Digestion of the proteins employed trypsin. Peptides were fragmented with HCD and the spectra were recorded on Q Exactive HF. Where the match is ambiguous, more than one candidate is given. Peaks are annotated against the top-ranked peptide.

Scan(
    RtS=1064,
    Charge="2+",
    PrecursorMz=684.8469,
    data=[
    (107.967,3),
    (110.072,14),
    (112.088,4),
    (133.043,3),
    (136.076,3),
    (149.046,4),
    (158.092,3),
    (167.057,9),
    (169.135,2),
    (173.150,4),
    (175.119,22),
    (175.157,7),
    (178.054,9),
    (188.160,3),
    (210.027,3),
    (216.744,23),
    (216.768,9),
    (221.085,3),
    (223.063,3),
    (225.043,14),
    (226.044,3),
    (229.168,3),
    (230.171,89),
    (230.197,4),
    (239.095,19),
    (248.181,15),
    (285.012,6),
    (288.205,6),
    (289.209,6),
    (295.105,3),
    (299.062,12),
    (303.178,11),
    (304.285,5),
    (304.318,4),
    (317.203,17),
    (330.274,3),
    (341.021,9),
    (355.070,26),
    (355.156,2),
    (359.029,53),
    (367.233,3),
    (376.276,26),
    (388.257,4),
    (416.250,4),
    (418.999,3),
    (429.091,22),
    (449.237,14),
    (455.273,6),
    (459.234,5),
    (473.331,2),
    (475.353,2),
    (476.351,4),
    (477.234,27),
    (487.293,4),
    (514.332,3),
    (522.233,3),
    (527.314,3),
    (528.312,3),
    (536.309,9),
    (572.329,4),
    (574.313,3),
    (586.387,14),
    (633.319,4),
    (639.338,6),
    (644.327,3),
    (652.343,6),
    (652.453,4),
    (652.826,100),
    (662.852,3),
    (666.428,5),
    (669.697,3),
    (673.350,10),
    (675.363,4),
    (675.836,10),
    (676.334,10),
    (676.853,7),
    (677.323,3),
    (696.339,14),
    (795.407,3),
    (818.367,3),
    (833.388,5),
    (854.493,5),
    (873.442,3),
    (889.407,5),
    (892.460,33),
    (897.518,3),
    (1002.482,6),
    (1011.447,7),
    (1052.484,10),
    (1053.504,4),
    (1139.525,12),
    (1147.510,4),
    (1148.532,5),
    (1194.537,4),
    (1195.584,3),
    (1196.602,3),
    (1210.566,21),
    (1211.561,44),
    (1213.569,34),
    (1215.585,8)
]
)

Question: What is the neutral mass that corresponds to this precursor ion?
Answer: M = (m/z − 1.00728) × 2 = 1367.679 Da.

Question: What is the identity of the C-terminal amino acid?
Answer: That is lysine (K).

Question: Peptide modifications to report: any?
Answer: Yes, this peptide carries a TMT 6/10/11-plex tag on the N-terminus, carbamidomethylation on C2, carbamidomethylation on C5, carbamidomethylation on C6 and a TMT 6/10/11-plex tag on K7.

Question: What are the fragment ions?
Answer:
230.171 → cleaved tag
892.460 → y5
477.234 → b2
376.276 → y1
317.203 → b1
696.339 → y3
449.237 → a2
676.334 → parent-NH3++
675.836 → parent-H2O++
1052.484 → y6
673.350 → b4
536.309 → y2
289.209 → a1
833.388 → b5
795.407 → y4
133.043 → imm(C(cam))

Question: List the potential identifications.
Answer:
- [+229.1629]-SC[+57.0215]PVC[+57.0215]C[+57.0215]K[+229.1629] (very high)

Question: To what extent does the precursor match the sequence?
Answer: Error +2.0 ppm vs. calculated m/z 684.8455.

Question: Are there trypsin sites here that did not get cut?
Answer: None were missed.